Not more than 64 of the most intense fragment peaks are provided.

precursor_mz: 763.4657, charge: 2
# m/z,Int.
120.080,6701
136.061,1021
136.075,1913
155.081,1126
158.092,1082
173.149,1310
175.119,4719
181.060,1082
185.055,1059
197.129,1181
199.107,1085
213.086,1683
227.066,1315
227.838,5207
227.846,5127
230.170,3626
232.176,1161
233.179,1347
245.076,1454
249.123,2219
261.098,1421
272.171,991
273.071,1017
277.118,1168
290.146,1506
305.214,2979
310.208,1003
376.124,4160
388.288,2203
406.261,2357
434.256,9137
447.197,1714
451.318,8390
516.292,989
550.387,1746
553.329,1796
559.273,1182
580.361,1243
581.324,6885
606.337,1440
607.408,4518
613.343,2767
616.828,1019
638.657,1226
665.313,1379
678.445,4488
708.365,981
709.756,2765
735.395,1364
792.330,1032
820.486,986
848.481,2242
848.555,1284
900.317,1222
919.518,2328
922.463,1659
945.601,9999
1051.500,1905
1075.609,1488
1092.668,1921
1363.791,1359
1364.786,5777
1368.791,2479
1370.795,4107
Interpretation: (+304.21)-EFPGLAGVK(+304.21)
Est. probability: 0.99
Lower-ranked matches: -
Chemical formula: C59[13C]14H118N12[15N]4O18
Intensity explained: 45%
Cleavages seen: 8 of 8
From protein: Thioredoxin domain-containing protein 5 (TXNDC5, Q8NBS9)
Order not fixed by the main ion series: none
Labelled peaks: 120.080 (F immonium), 155.081 (int PG), 305.214 (whole tag), 406.261 (a1), 434.256 (b1), 451.318 (y1), 550.387 (y2), 553.329 (a2), 581.324 (b2), 607.408 (y3), 678.445 (y4), 735.395 (b4), 820.486 (a5), 848.481 (b5), 848.555 (y6), 919.518 (b6), 945.601 (y7), 1075.609 (b8), 1092.668 (y8)

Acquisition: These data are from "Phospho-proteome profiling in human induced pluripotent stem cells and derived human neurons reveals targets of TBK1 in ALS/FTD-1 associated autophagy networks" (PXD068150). Sample source (organism): Homo sapiens. The sample: method: TMTpro 18-plex, Orbitrap HCD MS2. Proteins were proteolysed with trypsin. The method of fragmentation was HCD.